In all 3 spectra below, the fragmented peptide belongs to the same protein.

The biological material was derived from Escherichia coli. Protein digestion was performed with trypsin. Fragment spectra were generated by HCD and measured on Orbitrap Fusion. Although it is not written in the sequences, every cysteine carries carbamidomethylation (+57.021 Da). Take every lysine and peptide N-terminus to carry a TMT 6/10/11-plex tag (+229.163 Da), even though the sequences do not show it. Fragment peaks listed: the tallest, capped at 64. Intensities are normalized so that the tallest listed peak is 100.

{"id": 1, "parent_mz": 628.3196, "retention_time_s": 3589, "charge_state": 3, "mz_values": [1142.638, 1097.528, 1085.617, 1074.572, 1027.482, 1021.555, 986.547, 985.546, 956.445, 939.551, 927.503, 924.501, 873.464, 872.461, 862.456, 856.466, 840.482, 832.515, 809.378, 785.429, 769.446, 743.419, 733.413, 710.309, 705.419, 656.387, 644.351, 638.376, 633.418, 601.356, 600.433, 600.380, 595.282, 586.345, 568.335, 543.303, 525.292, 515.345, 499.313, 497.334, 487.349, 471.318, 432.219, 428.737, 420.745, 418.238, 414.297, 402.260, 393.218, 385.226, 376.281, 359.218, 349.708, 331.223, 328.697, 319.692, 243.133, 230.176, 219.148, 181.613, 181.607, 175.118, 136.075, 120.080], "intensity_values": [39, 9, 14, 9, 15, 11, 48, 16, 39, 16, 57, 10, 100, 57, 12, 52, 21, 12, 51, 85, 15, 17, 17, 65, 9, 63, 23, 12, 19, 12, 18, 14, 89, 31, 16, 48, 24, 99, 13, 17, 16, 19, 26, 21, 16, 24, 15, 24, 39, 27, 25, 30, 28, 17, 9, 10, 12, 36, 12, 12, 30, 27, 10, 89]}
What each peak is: imm F 120.080, y5 595.282, b5 785.429, y6 710.309, b4 656.387, b7 927.503, b6 856.466, y7 809.378, b3 543.303, y8 956.445, b1 359.218, y1 175.118, y4 432.219, b3-H2O 525.292, a1 331.223, y9 1027.482, internal LE 243.133, b4-H2O 638.376, imm Y 136.075, b8 1074.572
Hits: {"EPSLEAAFVDYGAER": "high, 99%"}

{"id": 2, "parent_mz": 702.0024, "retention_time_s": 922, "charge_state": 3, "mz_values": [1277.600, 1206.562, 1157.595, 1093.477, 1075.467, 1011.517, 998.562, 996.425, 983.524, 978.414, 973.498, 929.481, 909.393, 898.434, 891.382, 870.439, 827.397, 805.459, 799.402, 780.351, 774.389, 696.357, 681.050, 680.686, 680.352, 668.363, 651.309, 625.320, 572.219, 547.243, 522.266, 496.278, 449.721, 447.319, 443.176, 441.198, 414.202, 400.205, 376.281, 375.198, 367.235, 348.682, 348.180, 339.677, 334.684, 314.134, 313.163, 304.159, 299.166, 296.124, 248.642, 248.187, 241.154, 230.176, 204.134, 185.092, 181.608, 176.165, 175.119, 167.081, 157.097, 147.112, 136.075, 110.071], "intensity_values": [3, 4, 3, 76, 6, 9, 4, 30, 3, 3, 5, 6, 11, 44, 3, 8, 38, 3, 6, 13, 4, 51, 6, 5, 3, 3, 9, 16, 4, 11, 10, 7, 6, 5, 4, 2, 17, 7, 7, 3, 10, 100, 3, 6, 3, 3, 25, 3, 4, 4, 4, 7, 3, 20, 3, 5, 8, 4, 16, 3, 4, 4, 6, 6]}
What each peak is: b4²⁺ 348.682, y9 1093.477, b4 696.357, b6 898.434, b5 827.397, y8 996.425, b3²⁺ 313.163, b5²⁺ 414.202, y1 175.119, b3 625.320, y6 780.351, y7 909.393, y9²⁺ 547.243, y4 522.266, b1 367.235, y5 651.309, b7 1011.517, a6 870.439, b2 496.278, y9-H2O 1075.467, b6²⁺ 449.721, b4-H2O²⁺ 339.677, imm H 110.071, a5 799.402, internal PS 185.092, internal PSEE 443.176, internal PS-CO 157.097, y10 1206.562, b2²⁺ 248.642, internal PSEEE 572.219, internal PSE-H2O 296.124, y8-H2O 978.414, y3 375.198, y7-H2O 891.382, internal PSE 314.134, y2 304.159, y11 1277.600, internal PS-H2O 167.081, a7 983.524
Hits: {"HEEAMALPSEEEFAER": "high, 99%"}

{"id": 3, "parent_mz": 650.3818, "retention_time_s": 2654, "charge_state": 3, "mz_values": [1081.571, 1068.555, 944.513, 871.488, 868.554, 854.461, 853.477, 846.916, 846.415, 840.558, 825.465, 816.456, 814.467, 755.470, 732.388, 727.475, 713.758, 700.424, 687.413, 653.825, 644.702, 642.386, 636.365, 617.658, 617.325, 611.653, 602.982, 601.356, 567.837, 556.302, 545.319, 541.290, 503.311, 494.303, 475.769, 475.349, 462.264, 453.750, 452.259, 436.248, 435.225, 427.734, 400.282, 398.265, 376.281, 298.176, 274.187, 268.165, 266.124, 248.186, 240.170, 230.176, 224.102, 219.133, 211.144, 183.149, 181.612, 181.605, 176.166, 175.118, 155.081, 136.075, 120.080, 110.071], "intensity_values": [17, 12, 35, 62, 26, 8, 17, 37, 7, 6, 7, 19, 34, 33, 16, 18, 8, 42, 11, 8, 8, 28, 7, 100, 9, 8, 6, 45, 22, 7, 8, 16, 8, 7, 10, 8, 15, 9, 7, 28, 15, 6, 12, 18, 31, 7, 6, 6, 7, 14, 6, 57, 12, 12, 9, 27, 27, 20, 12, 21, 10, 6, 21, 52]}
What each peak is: imm H 110.071, y8 944.513, b5 755.470, b4 642.386, b6 868.554, y1 175.118, imm F 120.080, y7 816.456, y9 1081.571, y9²⁺ 541.290, b11²⁺ 732.388, y6 687.413, p-NH3³⁺ 644.702, b7²⁺ 503.311, b7-H2O²⁺ 494.303, a6 840.558, y2 274.187
Hits: {"PAPFLIHQESNVIVR": "high, 99%"}

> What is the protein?
Ribonuclease E (rne, P21513).

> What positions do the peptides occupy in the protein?
EPSLEAAFVDYGAER (50-64), PAPFLIHQESNVIVR (202-216), HEEAMALPSEEEFAER (506-521).

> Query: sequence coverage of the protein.
4%, that is 46 of 1061 residues.